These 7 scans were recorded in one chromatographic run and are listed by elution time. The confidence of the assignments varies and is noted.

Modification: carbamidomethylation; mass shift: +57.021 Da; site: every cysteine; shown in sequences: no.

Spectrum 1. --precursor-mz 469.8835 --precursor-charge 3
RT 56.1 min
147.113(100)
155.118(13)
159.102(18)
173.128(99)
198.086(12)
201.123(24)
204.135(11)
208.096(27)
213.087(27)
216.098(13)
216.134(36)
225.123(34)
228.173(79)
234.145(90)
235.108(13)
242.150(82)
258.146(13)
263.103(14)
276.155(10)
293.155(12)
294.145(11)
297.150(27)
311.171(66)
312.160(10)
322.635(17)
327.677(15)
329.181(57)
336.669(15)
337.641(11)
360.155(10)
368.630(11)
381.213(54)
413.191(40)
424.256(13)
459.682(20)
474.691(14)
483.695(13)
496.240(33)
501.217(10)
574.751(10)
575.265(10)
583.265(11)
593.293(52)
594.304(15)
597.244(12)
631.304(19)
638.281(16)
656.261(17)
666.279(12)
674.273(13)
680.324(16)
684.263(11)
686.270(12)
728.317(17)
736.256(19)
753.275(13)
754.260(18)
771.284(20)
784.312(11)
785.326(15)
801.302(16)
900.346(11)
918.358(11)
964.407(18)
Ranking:
1) LQSLFDSPDFSK, carrying an aluminium ion in place of three protons (+23.958 Da) at an undetermined site: 0.90
Peak identities: 147.113: y1, 234.145: y2, 381.213: y3, 496.240: y4, 593.293: y5, 297.150: y5++, 680.324: y6, 483.695: y8++, 242.150: b2, 329.181: b3, 728.317: b6, 216.134: y2-H2O, 801.302: y7-H2O, 474.691: y8-H2O++, 574.751: y10-H2O++, 225.123: b2-NH3, 311.171: b3-H2O, 424.256: b4-H2O, 173.128: int SL-CO, 198.086: int QS-H2O, 201.123: int SL, 213.087: int PD, 216.098: int QS, 235.108: int FS, 263.103: int DF, 360.155: int PDF

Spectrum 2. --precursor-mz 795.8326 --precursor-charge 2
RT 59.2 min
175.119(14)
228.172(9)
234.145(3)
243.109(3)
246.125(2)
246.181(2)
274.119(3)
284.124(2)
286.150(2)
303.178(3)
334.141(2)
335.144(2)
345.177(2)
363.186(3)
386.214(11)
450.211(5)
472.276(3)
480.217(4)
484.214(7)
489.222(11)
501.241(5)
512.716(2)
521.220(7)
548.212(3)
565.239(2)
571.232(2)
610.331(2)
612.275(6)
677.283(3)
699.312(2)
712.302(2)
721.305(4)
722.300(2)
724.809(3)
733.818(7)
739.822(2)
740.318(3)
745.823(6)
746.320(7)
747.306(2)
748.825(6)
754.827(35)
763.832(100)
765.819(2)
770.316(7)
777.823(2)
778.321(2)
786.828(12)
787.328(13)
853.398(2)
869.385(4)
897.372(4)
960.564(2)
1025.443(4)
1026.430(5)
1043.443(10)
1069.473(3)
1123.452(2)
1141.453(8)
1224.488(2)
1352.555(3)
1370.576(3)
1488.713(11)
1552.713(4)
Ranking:
1) SWFEPLVEDM[Oxidation]QR with a calcium ion in place of two protons (+37.947 Da) (unlocalised): 0.90
Peak identities: 175.119: y1, 303.178: y2, 450.211: y3, 565.239: y4, 274.119: b2, 897.372: b7, 1026.430: b8, 1141.453: b9, 286.150: y2-NH3, 386.214: y3-CH4SO, 501.241: y4-CH4SO, 548.212: y4-NH3, 1123.452: b9-H2O, 1224.488: b10-CH4SO, 1352.555: b11-CH4SO, 246.125: a2, 869.385: a7, 763.832: precursor-CH4SO++, 786.828: precursor-H2O++, 787.328: precursor-NH3++

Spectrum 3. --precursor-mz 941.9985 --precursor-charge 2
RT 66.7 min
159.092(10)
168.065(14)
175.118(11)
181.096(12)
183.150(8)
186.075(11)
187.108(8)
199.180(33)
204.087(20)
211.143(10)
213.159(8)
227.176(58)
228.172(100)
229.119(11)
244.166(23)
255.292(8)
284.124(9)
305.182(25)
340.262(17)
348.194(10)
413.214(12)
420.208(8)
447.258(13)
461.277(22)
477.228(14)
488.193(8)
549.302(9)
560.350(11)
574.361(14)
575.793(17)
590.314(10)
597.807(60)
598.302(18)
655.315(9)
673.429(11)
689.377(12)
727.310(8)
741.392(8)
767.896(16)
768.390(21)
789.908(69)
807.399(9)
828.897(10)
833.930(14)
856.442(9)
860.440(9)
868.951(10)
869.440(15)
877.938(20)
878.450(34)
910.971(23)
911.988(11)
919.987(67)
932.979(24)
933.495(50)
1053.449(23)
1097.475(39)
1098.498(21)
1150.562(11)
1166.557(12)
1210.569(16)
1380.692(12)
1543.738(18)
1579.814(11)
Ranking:
1) LLIYAVLPTGDVIGDSAK, carrying a potassium ion in place of a proton (+37.956 Da) at an undetermined site: 0.90
Peak identities: 305.182: y3, 420.208: y4, 477.228: y5, 590.314: y6, 689.377: y7, 1097.475: y11, 1210.569: y12, 655.315: y13++, 1380.692: y14, 1543.738: y15, 227.176: b2, 340.262: b3, 574.361: b5, 673.429: b6, 199.180: a2, 933.495: precursor-NH3++, 348.194: int IYA, 447.258: int IYAV, 461.277: int LIYA

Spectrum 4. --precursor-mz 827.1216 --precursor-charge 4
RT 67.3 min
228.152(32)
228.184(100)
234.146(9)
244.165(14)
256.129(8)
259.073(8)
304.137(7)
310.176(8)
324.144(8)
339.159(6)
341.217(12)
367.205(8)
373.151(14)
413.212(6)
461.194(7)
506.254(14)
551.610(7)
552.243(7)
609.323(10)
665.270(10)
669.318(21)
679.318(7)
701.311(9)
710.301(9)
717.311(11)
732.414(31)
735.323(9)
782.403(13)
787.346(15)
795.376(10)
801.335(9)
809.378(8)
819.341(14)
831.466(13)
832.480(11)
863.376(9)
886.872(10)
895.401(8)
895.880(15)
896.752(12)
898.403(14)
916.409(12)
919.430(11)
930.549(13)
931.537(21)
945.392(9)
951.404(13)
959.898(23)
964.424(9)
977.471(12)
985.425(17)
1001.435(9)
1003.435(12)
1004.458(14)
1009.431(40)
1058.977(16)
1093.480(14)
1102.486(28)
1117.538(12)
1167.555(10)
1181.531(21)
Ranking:
1) SPHWGSTYSVSVVETDYDQYALLYSQGSK + a potassium ion in place of a proton (+37.956 Da) (site open): 0.40
2) none of these: 0.60
Peak identities: 234.146: y2, 506.254: y5, 669.318: y6, 782.403: y7, 787.346: y13++, 895.401: y15++, 959.898: y16++, 1009.431: y17++, 1058.977: y18++, 916.409: b8, 1003.435: b9, 1102.486: b10, 809.378: b15++, 886.872: y15-NH3++, 951.404: y16-NH3++, 1093.480: y19-H2O++, 304.137: b3-H2O, 735.323: b7-H2O, 985.425: b9-H2O

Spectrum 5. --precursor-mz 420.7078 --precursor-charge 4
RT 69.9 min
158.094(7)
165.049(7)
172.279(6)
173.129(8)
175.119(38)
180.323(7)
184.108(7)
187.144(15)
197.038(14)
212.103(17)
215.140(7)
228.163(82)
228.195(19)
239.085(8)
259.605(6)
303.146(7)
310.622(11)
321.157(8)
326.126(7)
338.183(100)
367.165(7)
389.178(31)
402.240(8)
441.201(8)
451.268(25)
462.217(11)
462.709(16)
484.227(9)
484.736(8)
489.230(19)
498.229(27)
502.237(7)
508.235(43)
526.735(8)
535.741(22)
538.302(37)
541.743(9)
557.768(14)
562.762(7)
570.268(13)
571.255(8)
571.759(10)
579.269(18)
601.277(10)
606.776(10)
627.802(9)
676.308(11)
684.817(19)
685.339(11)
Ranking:
1) ITPNLAEFAFSLYR with a calcium ion in place of two protons (+37.947 Da) (unlocalised): 0.90
Peak identities: 175.119: y1, 338.183: y2, 451.268: y3, 538.302: y4, 535.741: y8++, 571.255: y9++, 627.802: y10++, 684.817: y11++, 215.140: b2, 158.094: y1-NH3, 321.157: y2-NH3, 526.735: y8-H2O++, 676.308: y11-NH3++, 187.144: a2, 571.759: y9++ isotope

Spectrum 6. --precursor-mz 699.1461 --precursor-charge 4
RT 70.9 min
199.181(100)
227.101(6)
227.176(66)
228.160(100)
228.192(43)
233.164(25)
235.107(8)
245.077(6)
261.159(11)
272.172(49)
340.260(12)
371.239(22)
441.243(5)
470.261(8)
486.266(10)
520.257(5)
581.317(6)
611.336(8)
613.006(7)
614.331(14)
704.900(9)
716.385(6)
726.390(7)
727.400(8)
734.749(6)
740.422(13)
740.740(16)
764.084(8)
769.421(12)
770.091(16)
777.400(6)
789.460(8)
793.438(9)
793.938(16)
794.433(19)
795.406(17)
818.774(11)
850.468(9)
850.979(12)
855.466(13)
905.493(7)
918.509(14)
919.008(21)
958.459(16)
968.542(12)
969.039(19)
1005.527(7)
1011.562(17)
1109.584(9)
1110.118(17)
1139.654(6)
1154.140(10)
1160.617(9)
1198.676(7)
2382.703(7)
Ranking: no reliable match

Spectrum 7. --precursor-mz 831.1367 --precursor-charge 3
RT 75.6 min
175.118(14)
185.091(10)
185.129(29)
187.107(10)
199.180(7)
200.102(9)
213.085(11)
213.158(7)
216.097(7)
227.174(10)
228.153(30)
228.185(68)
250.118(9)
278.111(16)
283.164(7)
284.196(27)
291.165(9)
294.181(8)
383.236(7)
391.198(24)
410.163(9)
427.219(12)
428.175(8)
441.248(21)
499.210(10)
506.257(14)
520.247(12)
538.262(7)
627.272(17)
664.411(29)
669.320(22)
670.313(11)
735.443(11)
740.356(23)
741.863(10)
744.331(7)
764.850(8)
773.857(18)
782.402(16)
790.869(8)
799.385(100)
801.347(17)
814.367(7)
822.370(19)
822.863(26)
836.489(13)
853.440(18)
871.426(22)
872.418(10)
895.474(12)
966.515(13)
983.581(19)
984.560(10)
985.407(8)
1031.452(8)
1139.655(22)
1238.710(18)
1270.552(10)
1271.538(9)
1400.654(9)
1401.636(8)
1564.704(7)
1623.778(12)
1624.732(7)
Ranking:
1) [Delta:H(2)C(2)]-ADSQAQLLLSTVVGVFTAPGLHLK: 0.90
Peak identities: 664.411: y6, 735.443: y7, 836.489: y8, 983.581: y9, 1139.655: y11, 1238.710: y12, 213.085: b2, 428.175: b4, 499.210: b5, 627.272: b6, 740.356: b7, 853.440: b8, 966.515: b9, 410.163: b4-H2O, 185.091: a2

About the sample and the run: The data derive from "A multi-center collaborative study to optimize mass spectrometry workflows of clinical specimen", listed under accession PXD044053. The sample material stems from Homo sapiens. Round-robin benchmarking of clinical proteomics workflows: six laboratories analysed the same pooled human plasma and cerebrospinal fluid samples with their own best-practice sample preparation and LC-MS setups, in two rounds before and after sharing protocols. Workflows were compared for identifications, data completeness, retention time and quantitative precision, and inter-laboratory reproducibility. The proteins were cleaved with trypsin. The technique used to fragment the peptides was HCD.